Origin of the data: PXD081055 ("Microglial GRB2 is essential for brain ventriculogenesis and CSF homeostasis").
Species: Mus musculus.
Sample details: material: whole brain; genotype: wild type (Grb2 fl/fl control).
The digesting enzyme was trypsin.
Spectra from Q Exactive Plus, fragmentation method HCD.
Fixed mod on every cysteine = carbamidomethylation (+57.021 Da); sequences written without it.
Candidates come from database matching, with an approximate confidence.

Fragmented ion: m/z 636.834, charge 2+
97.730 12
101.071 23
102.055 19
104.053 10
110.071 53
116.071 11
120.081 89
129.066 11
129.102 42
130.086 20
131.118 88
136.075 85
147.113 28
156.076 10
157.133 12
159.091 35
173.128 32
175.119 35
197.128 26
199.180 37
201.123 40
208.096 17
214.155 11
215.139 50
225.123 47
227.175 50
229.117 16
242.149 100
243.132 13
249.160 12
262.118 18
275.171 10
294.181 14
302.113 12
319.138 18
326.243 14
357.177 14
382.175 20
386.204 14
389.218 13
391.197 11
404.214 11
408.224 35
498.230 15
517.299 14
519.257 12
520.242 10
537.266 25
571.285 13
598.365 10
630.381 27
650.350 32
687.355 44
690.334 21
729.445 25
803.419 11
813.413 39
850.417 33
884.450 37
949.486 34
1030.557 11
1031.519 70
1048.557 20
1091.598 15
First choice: LQFAYLENFK (confident, 99%)
Molecular formula: C62H89N13O16 | Calculated mass: 1271.6550 Da | Matched intensity: 46% | Bond coverage: 8 of 9 | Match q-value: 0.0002 | Measured neutral mass: 1271.653 Da | Residues whose order the peaks leave open: L1-Q2
Ions assigned:
- 242.15: b2
- 120.08: immonium F
- 136.08: immonium Y
- 1031.52: y8
- 225.12: b2-NH3
- 129.10: y1-H2O
- 813.41: y6
- 884.45: y7
- 408.22: y3
- 650.35: y5
- 147.11: y1
- 537.27: y4
- 101.07: immonium Q
- 382.18: int. FAY
- 130.09: y1-NH3
- 102.06: immonium E
- 357.18: int. LEN
- 294.18: y2
- 571.29: y9-H2O 2+
- 389.22: b3
- 519.26: y4-H2O
- 391.20: y3-NH3
- 214.16: a2
- 520.24: y4-NH3